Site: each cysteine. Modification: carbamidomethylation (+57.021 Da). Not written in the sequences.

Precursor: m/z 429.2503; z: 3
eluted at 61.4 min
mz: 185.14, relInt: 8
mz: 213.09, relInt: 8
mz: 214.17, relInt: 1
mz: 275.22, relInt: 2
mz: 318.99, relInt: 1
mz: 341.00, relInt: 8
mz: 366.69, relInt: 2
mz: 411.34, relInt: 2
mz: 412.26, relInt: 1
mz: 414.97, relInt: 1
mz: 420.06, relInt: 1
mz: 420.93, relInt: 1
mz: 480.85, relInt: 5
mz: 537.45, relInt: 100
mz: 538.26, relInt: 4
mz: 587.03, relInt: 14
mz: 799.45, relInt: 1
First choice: IVLLDNVEDKK
Estimated confidence: high
Modified residues: none
Formula: C57H100N14O19
Monoisotopic mass: 1284.7289 Da
Error: +0.1 ppm
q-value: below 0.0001
Neutral mass: 1284.729 Da
Residues the ladder does not order: L4-K11
Peak assignments:
* 480.85 = y8^2+
* 537.45 = y9^2+
* 587.03 = y10^2+
* 213.09 = b2
* 185.14 = a2

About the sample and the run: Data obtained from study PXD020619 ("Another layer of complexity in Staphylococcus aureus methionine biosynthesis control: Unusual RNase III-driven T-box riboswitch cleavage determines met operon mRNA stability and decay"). Organism(s): Staphylococcus aureus subsp. aureus str. Newman. Recorded for this sample: strain: Newman; material: cells; medium: chemically defined medium without methionine; treatment: methionine addition after methionine deprivation; dose: 10 mM methionine; time: 240 min after methionine addition; method: Orbitrap Elite, label-free. Digestion enzyme: trypsin. Fragmentation by CID. Fragments were measured at unit resolution, so match them within 0.5 m/z.